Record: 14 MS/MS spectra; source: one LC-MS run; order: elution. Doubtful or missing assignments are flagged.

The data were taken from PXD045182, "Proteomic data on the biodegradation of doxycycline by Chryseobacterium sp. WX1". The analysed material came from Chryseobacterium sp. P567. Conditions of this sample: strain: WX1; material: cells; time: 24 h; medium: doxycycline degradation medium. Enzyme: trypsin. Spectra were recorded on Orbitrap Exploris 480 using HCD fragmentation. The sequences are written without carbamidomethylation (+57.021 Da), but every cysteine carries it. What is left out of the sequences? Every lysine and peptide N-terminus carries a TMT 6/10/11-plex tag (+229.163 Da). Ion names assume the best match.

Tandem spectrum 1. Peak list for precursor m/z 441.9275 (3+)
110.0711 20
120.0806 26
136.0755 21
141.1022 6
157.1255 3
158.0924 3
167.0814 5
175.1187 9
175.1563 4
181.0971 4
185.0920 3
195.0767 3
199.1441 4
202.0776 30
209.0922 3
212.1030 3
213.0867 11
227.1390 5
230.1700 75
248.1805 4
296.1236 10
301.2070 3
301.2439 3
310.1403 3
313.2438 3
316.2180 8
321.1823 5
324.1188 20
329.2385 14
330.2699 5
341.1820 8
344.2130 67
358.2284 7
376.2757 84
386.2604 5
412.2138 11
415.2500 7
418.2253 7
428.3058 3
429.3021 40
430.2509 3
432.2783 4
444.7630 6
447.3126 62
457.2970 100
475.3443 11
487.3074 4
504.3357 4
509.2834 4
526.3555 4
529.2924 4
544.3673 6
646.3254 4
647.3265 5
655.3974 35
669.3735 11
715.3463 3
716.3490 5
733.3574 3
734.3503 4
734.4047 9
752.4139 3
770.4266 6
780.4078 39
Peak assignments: 376.28 -> y1+ +K; 447.31 -> y2+ +A; 544.37 -> y3+ +P; 655.40 -> y4+ +E[-18.0106]; 770.43 -> y5+ +D; 344.21 -> b1+ +N; 457.30 -> b2+ +L; 669.37 -> b4+ +PD; 780.41 -> b5+ +E[-18.0106]; 752.41 -> y5-H2O+; 316.22 -> a1+; 429.30 -> a2+; 526.36 -> a3+; 181.10 -> E[-18.0106]P-CO internal; 185.09 -> PD-CO internal; 209.09 -> E[-18.0106]P internal; 213.09 -> PD internal; 324.12 -> PDE[-18.0106] internal; 230.17 -> intact tag
Matches:
- NLPDE[-18.0106]PAK, probability 0.80
- NLPD[-18.0106]EPAK, probability 0.05

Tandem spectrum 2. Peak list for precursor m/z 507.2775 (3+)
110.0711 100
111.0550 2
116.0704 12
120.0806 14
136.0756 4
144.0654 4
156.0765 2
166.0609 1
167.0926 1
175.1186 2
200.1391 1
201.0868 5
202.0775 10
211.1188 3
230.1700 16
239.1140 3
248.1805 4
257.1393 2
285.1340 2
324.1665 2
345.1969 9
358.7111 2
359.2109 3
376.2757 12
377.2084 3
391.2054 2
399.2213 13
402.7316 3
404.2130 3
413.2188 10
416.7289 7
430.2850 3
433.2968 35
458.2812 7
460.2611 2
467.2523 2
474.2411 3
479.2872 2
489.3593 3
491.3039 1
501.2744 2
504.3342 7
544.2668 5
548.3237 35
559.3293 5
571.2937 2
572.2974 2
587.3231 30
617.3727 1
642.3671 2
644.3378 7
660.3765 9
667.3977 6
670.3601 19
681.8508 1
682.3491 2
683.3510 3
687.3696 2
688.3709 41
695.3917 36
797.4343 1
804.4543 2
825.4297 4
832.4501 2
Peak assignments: 376.28 -> y1+ +K; 433.30 -> y2+ +G; 548.32 -> y3+ +D; 695.39 -> y4+ +F; 832.45 -> y5+ +H; 416.73 -> y5++; 467.25 -> y6++ +T; 345.20 -> b1+ +D; 458.28 -> b2+ +I; 587.32 -> b3+ +E; 688.37 -> b4+ +T; 825.43 -> b5+ +H; 413.22 -> b5++; 544.27 -> b7++ +FD; 670.36 -> b4-H2O+; 404.21 -> b5-H2O++; 430.29 -> a2+; 559.33 -> a3+; 660.38 -> a4+; 797.43 -> a5+; 501.27 -> parent-H2O+++; 211.12 -> TH-CO internal; 239.11 -> TH internal; 257.14 -> HF-CO internal; 285.13 -> HF internal; 110.07 -> imm H; 120.08 -> imm F; 230.17 -> intact tag
Matches:
- DIETHFDGK, probability 0.99
Precursor mass error: +1.5 ppm

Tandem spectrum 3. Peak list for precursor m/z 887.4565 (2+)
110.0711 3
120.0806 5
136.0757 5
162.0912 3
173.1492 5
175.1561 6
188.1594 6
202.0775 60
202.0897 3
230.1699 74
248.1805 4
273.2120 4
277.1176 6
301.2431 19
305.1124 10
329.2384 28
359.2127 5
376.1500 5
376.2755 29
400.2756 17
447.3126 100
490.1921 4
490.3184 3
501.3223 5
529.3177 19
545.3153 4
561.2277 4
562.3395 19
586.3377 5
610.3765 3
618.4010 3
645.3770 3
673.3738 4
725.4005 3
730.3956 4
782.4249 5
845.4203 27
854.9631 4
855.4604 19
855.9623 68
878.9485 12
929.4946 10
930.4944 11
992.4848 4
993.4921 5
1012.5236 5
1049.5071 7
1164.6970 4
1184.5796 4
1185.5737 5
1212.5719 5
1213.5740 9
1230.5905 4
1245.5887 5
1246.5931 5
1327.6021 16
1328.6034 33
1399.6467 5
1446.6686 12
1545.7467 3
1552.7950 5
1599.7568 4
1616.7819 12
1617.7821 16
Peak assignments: 376.28 -> y1+ +K; 447.31 -> y2+ +A; 562.34 -> y3+ +N[+0.9840]; 725.40 -> y4+ +Y; 782.42 -> y5+ +G; 929.49 -> y6+ +F; 1245.59 -> y10+; 329.24 -> b1+ +V; 400.28 -> b2+ +A; 529.32 -> b3+ +E; 586.34 -> b4+ +G; 673.37 -> b5+ +S; 730.40 -> b6+ +G; 845.42 -> b7+ +D; 992.48 -> b8+ +F; 1049.51 -> b9+ +G; 1212.57 -> b10+ +Y; 1327.60 -> b11+ +N[+0.9840]; 545.32 -> y3-NH3+; 301.24 -> a1+; 501.32 -> a3+; 645.38 -> a5+; 1184.58 -> a10+; 878.95 -> parent-NH3++; 120.08 -> imm F; 136.08 -> imm Y; 230.17 -> intact tag; 930.49 -> y6+ iso1; 993.49 -> b8+ iso1; 1185.57 -> a10+ iso1; 1246.59 -> y10+ iso1
Matches:
- VAEGSGDFGYN[+0.9840]AK, probability 0.99
Precursor mass error: -0.1 ppm

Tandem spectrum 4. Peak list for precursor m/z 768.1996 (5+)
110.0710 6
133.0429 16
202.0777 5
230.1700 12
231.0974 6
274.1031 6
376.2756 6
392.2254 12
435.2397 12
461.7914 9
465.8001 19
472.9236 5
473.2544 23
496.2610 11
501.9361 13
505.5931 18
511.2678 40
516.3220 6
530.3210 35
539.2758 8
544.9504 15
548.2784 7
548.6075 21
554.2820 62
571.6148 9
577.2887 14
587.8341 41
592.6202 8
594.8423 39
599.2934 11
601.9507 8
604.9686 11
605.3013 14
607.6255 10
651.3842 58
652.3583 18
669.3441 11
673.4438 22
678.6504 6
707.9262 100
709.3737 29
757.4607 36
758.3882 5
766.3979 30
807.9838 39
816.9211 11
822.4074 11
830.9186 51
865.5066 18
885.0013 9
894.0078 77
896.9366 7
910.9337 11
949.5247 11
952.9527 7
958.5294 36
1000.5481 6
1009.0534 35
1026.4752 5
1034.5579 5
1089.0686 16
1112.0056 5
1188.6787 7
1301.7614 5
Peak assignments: 376.28 -> y1+ +K; 673.44 -> y4+ +PLS; 465.80 -> y6++ +TR; 1188.68 -> y8+ +Q[+0.9840]E; 594.84 -> y8++; 1301.76 -> y9+ +I; 651.38 -> y9++; 707.93 -> y10++ +L; 757.46 -> y11++ +V; 807.98 -> y12++ +T; 894.01 -> y14++ +GD; 958.53 -> y15++ +E; 1009.05 -> y16++ +T; 1089.07 -> y17++ +C; 461.79 -> b4++; 530.32 -> b5++ +H; 587.83 -> b6++ +D; 392.23 -> b6+++; 652.36 -> b7++ +E; 435.24 -> b7+++; 709.37 -> b8++ +N; 473.25 -> b8+++; 766.40 -> b9++ +N; 511.27 -> b9+++; 830.92 -> b10++ +E; 554.28 -> b10+++; 910.93 -> b11++ +C; 607.63 -> b11+++; 1112.01 -> b15++; 885.00 -> y14-H2O++; 949.52 -> y15-H2O++; 1000.55 -> y16-NH3++; 822.41 -> b10-NH3++; 952.95 -> b12-NH3++; 231.10 -> TE internal; 274.10 -> GDT internal; 110.07 -> imm H; 133.04 -> imm C(cam); 230.17 -> intact tag
Matches:
- KYTAHDENNECTEGDTVLIQ[+0.9840]ETRPLSK, probability 0.40
- other, probability 0.60

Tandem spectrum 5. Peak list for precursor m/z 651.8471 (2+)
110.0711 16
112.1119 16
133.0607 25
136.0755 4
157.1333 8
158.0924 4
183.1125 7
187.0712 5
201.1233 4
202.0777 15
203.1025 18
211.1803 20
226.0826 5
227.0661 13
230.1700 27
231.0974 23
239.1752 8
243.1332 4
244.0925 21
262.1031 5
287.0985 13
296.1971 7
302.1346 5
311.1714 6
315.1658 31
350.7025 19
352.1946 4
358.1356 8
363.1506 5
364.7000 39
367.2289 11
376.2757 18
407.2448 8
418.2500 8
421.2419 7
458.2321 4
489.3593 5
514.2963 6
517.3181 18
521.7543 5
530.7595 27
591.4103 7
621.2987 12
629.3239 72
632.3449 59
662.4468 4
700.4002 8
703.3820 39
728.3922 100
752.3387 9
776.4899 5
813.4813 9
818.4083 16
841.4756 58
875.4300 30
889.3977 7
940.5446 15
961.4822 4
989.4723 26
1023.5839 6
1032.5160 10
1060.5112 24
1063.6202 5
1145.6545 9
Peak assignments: 133.06 -> y1+ +N; 262.10 -> y2+ +E; 363.15 -> y3+ +T; 367.23 -> b1+ +H; 514.30 -> b2+ +F; 629.32 -> b3+ +D; 728.39 -> b4+ +V; 364.70 -> b4++; 841.48 -> b5+ +I; 421.24 -> b5++; 940.54 -> b6+ +V; 244.09 -> y2-H2O+; 1023.58 -> b7-H2O+; 700.40 -> a4+; 813.48 -> a5+; 110.07 -> imm H; 230.17 -> intact tag
Matches:
- HFDVIVTEN, probability 0.99
Precursor mass error: -1.7 ppm

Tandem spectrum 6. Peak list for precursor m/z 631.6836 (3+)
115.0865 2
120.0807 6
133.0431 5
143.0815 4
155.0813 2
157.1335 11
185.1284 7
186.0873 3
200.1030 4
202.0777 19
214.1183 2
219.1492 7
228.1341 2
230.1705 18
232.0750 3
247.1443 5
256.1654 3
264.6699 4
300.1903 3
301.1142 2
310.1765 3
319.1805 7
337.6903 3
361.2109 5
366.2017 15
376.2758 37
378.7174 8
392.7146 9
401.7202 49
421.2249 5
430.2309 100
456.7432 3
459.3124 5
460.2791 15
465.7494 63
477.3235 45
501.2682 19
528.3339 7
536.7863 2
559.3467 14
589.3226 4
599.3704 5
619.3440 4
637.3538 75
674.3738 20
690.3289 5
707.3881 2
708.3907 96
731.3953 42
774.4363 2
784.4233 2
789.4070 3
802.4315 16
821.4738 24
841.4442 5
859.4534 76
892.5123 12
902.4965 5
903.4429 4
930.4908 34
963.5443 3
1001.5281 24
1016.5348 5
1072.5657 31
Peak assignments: 376.28 -> y1+ +K; 477.32 -> y2+ +T; 637.35 -> y3+ +C; 319.18 -> y3++; 708.39 -> y4+ +A; 821.47 -> y5+ +I; 892.51 -> y6+ +A; 963.54 -> y7+ +A; 361.21 -> b1+ +M; 460.28 -> b2+ +V; 559.35 -> b3+ +V; 674.37 -> b4+ +N[+0.9840]; 731.40 -> b5+ +G; 802.43 -> b6+ +A; 859.45 -> b7+ +G; 930.49 -> b8+ +A; 1001.53 -> b9+ +A; 1072.57 -> b10+ +A; 459.31 -> y2-H2O+; 619.34 -> y3-H2O+; 310.18 -> y3-H2O++; 784.42 -> b6-H2O+; 841.44 -> b7-H2O+; 774.44 -> a6+; 902.50 -> a8+; 115.09 -> AA-CO internal; 143.08 -> AA internal; 157.13 -> AI-CO internal; 185.13 -> AI internal; 186.09 -> GAG internal; 200.10 -> AGA internal; 214.12 -> AAA internal; 232.08 -> AC internal; 256.17 -> AAI internal; 301.11 -> N[+0.9840]GAG internal; 133.04 -> imm C(cam); 230.17 -> intact tag
Matches:
- MVVN[+0.9840]GAGAAAIACTK, probability 0.99
Precursor mass error: +1.3 ppm

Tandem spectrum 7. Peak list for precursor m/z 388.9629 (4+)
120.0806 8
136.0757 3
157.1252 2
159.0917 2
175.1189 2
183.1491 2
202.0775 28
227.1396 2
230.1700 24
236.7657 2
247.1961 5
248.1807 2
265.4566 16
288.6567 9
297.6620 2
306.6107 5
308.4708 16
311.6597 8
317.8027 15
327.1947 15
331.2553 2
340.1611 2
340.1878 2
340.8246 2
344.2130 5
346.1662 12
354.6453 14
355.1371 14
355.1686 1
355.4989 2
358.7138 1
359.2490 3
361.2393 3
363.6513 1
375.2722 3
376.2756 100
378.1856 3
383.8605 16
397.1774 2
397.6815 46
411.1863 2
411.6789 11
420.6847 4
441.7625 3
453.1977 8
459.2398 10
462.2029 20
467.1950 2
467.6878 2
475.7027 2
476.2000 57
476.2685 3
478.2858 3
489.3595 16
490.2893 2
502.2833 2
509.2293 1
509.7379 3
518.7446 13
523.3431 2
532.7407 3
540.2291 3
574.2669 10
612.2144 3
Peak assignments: no ion series assigned
Matches: no peptide assigned

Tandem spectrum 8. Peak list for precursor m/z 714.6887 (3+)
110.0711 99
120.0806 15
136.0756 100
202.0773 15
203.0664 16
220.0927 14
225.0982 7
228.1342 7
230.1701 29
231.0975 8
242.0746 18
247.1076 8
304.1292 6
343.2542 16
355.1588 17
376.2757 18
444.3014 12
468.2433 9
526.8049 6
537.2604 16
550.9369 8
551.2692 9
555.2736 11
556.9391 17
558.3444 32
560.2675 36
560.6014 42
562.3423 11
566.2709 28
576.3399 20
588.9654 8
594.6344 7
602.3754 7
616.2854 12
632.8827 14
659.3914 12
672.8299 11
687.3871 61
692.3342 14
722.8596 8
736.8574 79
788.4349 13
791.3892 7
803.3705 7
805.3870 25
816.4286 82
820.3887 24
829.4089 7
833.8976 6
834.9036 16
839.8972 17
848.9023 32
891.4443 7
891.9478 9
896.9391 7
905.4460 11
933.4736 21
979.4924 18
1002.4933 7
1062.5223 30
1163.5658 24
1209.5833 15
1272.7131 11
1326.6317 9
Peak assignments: no ion series assigned
Matches: no confident match

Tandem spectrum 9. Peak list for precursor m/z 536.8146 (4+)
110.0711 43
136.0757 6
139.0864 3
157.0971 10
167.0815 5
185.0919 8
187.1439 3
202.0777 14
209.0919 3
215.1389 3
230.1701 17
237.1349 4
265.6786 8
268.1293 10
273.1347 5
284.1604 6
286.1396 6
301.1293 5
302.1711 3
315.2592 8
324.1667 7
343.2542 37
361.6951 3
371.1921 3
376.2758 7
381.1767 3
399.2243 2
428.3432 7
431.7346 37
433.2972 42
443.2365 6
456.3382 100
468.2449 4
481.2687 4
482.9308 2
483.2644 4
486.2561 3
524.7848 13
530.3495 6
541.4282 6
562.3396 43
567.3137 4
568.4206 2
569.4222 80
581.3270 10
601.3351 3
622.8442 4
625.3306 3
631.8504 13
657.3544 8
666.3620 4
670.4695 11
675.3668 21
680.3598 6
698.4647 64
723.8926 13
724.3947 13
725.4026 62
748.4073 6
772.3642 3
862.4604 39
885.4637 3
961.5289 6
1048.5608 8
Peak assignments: no ion series assigned
Matches: unassigned

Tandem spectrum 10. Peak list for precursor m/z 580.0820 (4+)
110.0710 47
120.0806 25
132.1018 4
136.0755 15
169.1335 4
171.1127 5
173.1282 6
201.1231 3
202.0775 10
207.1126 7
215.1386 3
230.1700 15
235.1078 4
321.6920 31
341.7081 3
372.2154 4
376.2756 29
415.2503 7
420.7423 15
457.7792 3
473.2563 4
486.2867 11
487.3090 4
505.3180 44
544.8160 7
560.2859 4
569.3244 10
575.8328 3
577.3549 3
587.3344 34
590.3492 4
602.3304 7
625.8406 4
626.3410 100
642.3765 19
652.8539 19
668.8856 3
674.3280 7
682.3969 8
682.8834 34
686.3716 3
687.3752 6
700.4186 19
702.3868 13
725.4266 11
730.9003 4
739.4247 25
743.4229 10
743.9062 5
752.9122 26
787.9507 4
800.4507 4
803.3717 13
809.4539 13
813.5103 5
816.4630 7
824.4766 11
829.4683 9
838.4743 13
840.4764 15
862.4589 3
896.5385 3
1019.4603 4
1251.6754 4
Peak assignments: 376.28 -> y1+ +K; 505.32 -> y2+ +E; 642.38 -> y3+ +H; 321.69 -> y3++; 743.42 -> y4+ +T; 372.22 -> y4++; 840.48 -> y5+ +P; 420.74 -> y5++; 602.33 -> y8++ +D[+21.9819]II; 652.85 -> y9++ +T; 702.39 -> y10++ +V; 752.91 -> y11++ +T; 809.45 -> y12++ +L; 415.25 -> b2+ +NA; 486.29 -> b3+ +A; 587.33 -> b4+ +T; 700.42 -> b5+ +I; 813.51 -> b6+ +L; 1251.68 -> b10+; 487.31 -> y2-H2O+; 743.91 -> y11-H2O++; 800.45 -> y12-H2O++; 569.32 -> b4-H2O+; 896.54 -> b7-H2O+; 575.83 -> parent-NH3++++; 173.13 -> TV-CO internal; 201.12 -> TV internal; 215.14 -> TI internal; 110.07 -> imm H; 230.17 -> intact tag
Matches:
- NAATILTVTDIIPTHEK plus a sodium ion in place of a proton (+21.982 Da), site not determined, probability 0.90

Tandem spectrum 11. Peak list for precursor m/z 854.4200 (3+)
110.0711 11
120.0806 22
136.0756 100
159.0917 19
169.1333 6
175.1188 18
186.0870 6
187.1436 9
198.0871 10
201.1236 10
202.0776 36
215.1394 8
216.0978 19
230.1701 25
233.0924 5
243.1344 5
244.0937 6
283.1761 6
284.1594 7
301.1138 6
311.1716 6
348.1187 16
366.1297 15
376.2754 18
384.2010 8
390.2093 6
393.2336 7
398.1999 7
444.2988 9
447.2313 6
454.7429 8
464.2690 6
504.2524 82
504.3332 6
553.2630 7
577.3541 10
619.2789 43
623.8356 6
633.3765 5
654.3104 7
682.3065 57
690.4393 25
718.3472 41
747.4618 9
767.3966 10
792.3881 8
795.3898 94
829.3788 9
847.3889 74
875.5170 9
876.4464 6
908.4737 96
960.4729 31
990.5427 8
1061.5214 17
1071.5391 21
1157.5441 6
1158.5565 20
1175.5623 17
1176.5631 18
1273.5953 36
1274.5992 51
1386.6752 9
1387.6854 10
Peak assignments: 175.12 -> y1+ +R; 390.21 -> y4+ +GSA; 447.23 -> y5+ +G; 504.25 -> y6+ +G; 619.28 -> y7+ +N[+0.9840]; 718.35 -> y8+ +V; 847.39 -> y9+ +E; 960.47 -> y10+ +I; 1061.52 -> y11+ +T; 1175.56 -> y12+ +N; 393.23 -> b1+ +Y; 553.26 -> b2+ +C; 682.31 -> b3+ +E; 795.39 -> b4+ +I; 908.47 -> b5+ +I; 1071.54 -> b6+ +Y; 1273.60 -> b8+ +SD; 1386.68 -> b9+ +L; 829.38 -> y9-H2O+; 1157.54 -> y12-H2O+; 654.31 -> a3+; 767.40 -> a4+; 187.14 -> TI-CO internal; 198.09 -> NT-H2O internal; 215.14 -> TI internal; 216.10 -> NT internal; 243.13 -> EI internal; 348.12 -> YSD-H2O internal; 366.13 -> YSD internal; 136.08 -> imm Y; 230.17 -> intact tag; 1176.56 -> y12+ iso1; 1274.60 -> b8+ iso1; 1387.69 -> b9+ iso1
Matches:
- YCEIIYSDLNTIEVN[+0.9840]GGGSAR, probability 0.99
Precursor mass error: +2.5 ppm

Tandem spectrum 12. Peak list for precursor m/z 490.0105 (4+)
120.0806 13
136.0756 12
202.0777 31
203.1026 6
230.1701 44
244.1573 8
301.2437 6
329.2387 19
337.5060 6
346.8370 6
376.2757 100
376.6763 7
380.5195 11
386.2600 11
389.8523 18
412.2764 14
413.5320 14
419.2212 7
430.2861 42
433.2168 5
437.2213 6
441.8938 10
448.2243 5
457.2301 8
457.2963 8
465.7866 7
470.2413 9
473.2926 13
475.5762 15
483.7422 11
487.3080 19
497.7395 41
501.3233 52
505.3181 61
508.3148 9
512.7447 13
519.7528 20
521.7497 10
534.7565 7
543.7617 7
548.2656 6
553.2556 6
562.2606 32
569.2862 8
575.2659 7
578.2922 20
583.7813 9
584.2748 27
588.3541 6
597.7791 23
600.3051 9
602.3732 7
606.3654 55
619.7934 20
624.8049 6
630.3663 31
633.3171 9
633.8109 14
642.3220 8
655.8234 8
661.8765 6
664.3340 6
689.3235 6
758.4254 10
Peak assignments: 376.28 -> y1+ +K; 505.32 -> y2+ +E; 606.37 -> y3+ +T; 543.76 -> y7++; 600.31 -> y8++ +L; 664.33 -> y9++ +Q; 329.24 -> b1+ +V; 430.29 -> b2+ +T; 501.32 -> b3+ +A; 630.37 -> b4+ +E; 758.43 -> b5+ +Q; 487.31 -> y2-H2O+; 244.16 -> y2-H2O++; 588.35 -> y3-H2O+; 534.76 -> y7-H2O++; 655.82 -> y9-NH3++; 412.28 -> b2-H2O+; 301.24 -> a1+; 602.37 -> a4+; 230.17 -> intact tag
Matches:
- VTAEQLEEAITEK with a calcium ion in place of two protons (+37.947 Da); the site is not settled, probability 0.90

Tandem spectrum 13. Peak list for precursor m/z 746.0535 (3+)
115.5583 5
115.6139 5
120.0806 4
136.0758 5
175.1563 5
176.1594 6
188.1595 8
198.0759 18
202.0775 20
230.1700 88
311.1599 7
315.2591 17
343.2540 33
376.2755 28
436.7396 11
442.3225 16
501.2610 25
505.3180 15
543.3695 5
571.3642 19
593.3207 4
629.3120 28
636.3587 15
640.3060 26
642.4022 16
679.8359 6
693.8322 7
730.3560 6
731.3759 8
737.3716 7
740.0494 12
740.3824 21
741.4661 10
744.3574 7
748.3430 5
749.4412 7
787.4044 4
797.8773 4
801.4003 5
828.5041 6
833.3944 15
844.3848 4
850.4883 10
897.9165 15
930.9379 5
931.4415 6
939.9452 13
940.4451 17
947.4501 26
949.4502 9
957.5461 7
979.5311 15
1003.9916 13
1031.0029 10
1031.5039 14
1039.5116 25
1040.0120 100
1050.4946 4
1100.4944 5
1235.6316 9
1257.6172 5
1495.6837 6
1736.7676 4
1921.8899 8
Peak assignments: 376.28 -> y1+ +K; 505.32 -> y2+ +E; 636.36 -> y3+ +M; 749.44 -> y4+ +L; 850.49 -> y5+ +T; 979.53 -> y6+ +E; 640.31 -> y8++ +YD[+21.9819]; 1495.68 -> y10+ +SE; 748.34 -> y10++; 797.88 -> y11++ +V; 833.39 -> y12++ +A; 897.92 -> y13++ +E; 947.45 -> y14++ +V; 343.25 -> b1+ +L; 442.32 -> b2+ +V; 571.36 -> b3+ +E; 642.40 -> b4+ +A; 741.47 -> b5+ +V; 828.50 -> b6+ +S; 957.55 -> b7+ +E; 1257.62 -> b9+ +YD[+21.9819]; 315.26 -> a1+; 543.37 -> a3+; 740.05 -> parent-H2O+++; 740.38 -> parent-NH3+++; 136.08 -> imm Y; 230.17 -> intact tag
Matches:
- LVEAVSEYDETLMEK + a sodium ion in place of a proton (+21.982 Da) (site open), probability 0.90

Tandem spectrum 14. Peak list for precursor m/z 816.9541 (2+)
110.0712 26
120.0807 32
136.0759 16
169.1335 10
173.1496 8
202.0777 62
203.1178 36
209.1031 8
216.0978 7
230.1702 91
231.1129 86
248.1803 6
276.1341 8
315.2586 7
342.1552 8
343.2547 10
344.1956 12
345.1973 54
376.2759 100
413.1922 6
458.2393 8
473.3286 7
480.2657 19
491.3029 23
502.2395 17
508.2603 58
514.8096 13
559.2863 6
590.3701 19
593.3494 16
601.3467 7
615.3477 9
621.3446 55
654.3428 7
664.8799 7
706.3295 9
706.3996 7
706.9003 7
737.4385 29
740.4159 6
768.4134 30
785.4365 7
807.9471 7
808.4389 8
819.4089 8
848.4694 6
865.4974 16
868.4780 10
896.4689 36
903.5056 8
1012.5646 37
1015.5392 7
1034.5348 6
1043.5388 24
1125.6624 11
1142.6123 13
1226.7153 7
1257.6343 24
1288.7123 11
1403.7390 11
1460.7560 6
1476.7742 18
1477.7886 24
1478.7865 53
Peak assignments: 376.28 -> y1+ +K; 491.30 -> y2+ +D; 590.37 -> y3+ +V; 737.44 -> y4+ +F; 865.50 -> y5+ +Q; 1012.56 -> y6+ +F; 1288.71 -> y8+ +YI; 345.20 -> b1+ +D; 508.26 -> b2+ +Y; 621.34 -> b3+ +I; 768.41 -> b4+ +F; 896.47 -> b5+ +Q; 1043.54 -> b6+ +F; 1142.61 -> b7+ +V; 1257.63 -> b8+ +D; 848.47 -> y5-NH3+; 480.27 -> a2+; 593.35 -> a3+; 740.42 -> a4+; 868.48 -> a5+; 1015.54 -> a6+; 807.95 -> parent-H2O++; 808.44 -> parent-NH3++; 276.13 -> FQ internal; 120.08 -> imm F; 136.08 -> imm Y; 230.17 -> intact tag
Matches:
- DYIFQFVDK, probability 0.99
Precursor mass error: -1.7 ppm